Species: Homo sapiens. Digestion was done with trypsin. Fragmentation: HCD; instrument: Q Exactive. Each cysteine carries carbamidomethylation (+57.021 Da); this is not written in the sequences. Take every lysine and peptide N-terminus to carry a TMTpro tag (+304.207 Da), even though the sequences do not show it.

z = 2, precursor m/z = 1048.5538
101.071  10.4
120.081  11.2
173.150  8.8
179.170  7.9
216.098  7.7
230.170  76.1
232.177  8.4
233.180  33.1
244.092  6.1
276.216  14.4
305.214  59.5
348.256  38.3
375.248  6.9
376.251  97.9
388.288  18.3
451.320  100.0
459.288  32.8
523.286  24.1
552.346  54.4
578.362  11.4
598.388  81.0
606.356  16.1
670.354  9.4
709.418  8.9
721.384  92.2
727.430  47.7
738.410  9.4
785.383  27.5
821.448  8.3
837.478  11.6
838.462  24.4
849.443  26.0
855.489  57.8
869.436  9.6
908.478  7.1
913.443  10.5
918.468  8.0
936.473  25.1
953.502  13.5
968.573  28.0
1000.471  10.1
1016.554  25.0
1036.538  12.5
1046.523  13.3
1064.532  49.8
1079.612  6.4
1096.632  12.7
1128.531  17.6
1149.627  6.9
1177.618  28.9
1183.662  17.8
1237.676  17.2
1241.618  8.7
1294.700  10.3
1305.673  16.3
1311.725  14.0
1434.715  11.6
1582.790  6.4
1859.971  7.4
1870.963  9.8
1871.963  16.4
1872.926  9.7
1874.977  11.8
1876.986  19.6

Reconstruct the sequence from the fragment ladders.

Converting the precursor at m/z 1048.5538 (2+) to neutral mass gives 2095.093 Da.

y ions in order from the C-terminus, measured from water plus a proton (19.018):
y1 451.320: +432.302 = K(+304.21)
y2 598.388: +147.068 = F
y3 727.430: +129.042 = E
y4 855.489: +128.059 = Q
y5 968.573: +113.084 = L/I
y6 1096.632: +128.059 = Q
y7 1183.662: +87.030 = S
y8 1311.725: +128.063 = Q
The whole peptide (MH+) lies 784.38 above the last y ion, matching a gap, not read here

Take a proton (1.007) as the start and read the b series from the N-terminus:
b1 376.251: +375.244 = A with the terminal +304.21
b2 523.286: +147.035 = M(+15.99)
b3 670.354: +147.068 = F
b4 785.383: +115.029 = D
b5 913.443: +128.060 = Q
b6 1000.471: +87.028 = S
b7 1128.531: +128.060 = Q
b8 1241.618: +113.087 = L/I

Calculated mass 2095.091 Da; matched peptide AM(ox)FDQSQIQEFK. The steps do not tell L from I, so the letters chosen there are not shown by the ladders.

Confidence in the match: almost certain, 99%
What each peak is: 101.071 imm. Q; 120.081 imm. F; 216.098 internal-QS; 244.092 internal-DQ; 305.214 whole tag; 348.256 a1; 376.251 b1; 451.320 y1; 459.288 b2-CH4SO; 523.286 b2; 598.388 y2; 606.356 b3-CH4SO; 670.354 b3; 709.418 y3-H2O; 721.384 b4-CH4SO; 727.430 y3; 785.383 b4; 837.478 y4-H2O; 838.462 y4-NH3; 849.443 b5-CH4SO; 855.489 y4; 913.443 b5; 936.473 b6-CH4SO; 968.573 y5; 1000.471 b6; 1016.554 parent-CH4SO++; 1064.532 b7-CH4SO; 1079.612 y6-NH3; 1096.632 y6; 1128.531 b7; 1177.618 b8-CH4SO; 1183.662 y7; 1241.618 b8; 1294.700 y8-NH3; 1305.673 b9-CH4SO; 1311.725 y8; 1434.715 b10-CH4SO